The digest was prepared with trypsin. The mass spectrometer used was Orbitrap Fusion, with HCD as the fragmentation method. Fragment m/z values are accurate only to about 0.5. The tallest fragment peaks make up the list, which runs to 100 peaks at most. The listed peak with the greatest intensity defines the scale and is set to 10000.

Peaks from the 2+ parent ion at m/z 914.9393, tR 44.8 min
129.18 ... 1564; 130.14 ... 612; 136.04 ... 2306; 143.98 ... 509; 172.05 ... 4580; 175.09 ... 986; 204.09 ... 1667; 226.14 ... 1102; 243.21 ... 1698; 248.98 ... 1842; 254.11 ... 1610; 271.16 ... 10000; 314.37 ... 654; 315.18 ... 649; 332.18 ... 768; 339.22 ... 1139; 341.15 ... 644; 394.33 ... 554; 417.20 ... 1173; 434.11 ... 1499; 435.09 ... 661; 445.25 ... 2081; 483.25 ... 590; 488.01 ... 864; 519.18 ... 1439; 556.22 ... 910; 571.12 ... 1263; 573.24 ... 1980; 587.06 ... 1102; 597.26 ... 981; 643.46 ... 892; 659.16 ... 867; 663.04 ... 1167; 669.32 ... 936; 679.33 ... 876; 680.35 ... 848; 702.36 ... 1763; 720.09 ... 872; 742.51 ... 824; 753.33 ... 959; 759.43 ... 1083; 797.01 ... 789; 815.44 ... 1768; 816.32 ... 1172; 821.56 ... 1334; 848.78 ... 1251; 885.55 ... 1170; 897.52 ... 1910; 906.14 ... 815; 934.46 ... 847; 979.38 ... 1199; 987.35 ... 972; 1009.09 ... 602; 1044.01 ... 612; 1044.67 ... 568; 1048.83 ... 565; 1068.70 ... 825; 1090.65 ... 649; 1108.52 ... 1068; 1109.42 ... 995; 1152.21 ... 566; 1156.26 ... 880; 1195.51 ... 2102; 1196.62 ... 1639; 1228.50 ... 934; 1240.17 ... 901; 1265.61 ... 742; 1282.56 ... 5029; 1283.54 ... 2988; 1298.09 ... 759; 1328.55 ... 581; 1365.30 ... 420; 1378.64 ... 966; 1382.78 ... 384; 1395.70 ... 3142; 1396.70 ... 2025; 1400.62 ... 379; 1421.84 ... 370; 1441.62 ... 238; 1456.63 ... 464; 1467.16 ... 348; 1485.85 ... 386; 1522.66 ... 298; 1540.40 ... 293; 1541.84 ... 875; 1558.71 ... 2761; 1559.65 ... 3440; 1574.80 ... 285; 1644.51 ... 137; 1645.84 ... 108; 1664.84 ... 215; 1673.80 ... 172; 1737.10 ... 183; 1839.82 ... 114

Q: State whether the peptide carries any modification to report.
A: The answer is no.

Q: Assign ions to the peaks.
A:
204.09 → y2 +GK
332.18 → y3 +Q
445.25 → y4 +L
573.24 → y5 +Q
702.36 → y6 +E
979.38 → y8 +NY
1108.52 → y9 +E
1195.51 → y10 +S
1282.56 → y11 +S
1395.70 → y12 +L
1558.71 → y13 +Y
172.05 → b2 +NG
271.16 → b3 +V
434.11 → b4 +Y
556.22 → y5-NH3
1265.61 → y11-NH3
1378.64 → y12-NH3
254.11 → b3-NH3
417.20 → b4-NH3
1664.84 → b15-H2O
143.98 → a2
243.21 → a3
519.18 → a5
1228.50 → a11
906.14 → parent-H2O²⁺
136.04 → imm(Y)
1196.62 → y10 iso1
1283.54 → y11 iso1
1396.70 → y12 iso1

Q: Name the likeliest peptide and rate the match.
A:
- NGVYLSSENYEQLQGK | 0.99

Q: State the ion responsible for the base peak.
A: m/z 271.16 is labelled b3, which refers to the first 3 residues (NGV), charge 1+.